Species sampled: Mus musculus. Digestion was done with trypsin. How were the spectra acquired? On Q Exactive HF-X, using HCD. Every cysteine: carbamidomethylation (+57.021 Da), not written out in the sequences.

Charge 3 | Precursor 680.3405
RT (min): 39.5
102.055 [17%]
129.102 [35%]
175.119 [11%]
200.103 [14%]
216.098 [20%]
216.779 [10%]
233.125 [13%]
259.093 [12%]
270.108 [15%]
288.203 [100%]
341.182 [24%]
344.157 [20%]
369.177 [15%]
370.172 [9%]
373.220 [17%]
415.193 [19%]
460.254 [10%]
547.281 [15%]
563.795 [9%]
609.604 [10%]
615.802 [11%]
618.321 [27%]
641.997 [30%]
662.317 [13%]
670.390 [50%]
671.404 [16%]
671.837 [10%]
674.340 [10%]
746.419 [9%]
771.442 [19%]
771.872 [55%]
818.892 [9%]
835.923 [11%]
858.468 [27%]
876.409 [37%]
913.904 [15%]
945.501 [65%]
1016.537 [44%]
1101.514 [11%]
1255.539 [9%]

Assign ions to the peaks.
102.055 is E immonium, 175.119 is y1, 270.108 is b3, 288.203 is y2, 341.182 is a4, 369.177 is b4, 547.281 is y5, 615.802 is y11++, 618.321 is y6, 641.997 is y18+++, 674.340 is precursor-H2O+++, 746.419 is y7, 771.872 is y14++, 818.892 is b16++, 835.923 is y15++, 876.409 is b17++

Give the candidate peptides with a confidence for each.
DGPVKPQSPEEEKAGSDLR (0.99)
Looks chimeric with: SGAQASSTPLSPTR (2+), giving 216.098 is b3, 344.157 is b4, 373.220 is y3, 415.193 is b5, 460.254 is y4, 670.390 is y6, 858.468 is y8, 945.501 is y9, 1016.537 is y10